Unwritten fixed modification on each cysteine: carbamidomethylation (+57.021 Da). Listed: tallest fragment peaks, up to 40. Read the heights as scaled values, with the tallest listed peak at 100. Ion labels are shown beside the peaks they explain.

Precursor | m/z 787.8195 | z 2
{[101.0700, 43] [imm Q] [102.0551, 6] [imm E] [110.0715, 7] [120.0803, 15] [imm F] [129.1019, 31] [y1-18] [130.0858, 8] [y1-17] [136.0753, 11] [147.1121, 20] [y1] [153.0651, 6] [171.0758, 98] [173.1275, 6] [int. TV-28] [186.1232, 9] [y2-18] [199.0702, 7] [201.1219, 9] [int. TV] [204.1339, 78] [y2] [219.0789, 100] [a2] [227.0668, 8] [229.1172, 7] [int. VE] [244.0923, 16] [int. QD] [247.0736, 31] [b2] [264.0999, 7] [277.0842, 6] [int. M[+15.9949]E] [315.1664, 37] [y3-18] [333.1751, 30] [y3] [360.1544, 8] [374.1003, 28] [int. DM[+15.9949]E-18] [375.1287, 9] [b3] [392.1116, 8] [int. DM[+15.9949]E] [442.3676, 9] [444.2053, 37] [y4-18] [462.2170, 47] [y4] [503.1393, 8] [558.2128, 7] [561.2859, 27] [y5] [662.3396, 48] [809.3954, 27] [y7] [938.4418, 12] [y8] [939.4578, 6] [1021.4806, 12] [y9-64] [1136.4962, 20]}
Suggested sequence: DMQDM[+15.9949]EFTVEEGK
Confidence: near certain, 99%
Calculated monoisotopic mass: 1573.6276 Da | Precursor neutral mass: 1573.624 Da | Residues the ladder does not order: D1-M2, D4-M5, F7-T8

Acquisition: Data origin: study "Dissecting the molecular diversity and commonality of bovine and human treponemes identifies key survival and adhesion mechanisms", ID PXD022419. The sample: material: cell pellet. Protease: trypsin. The spectra were recorded on Q Exactive.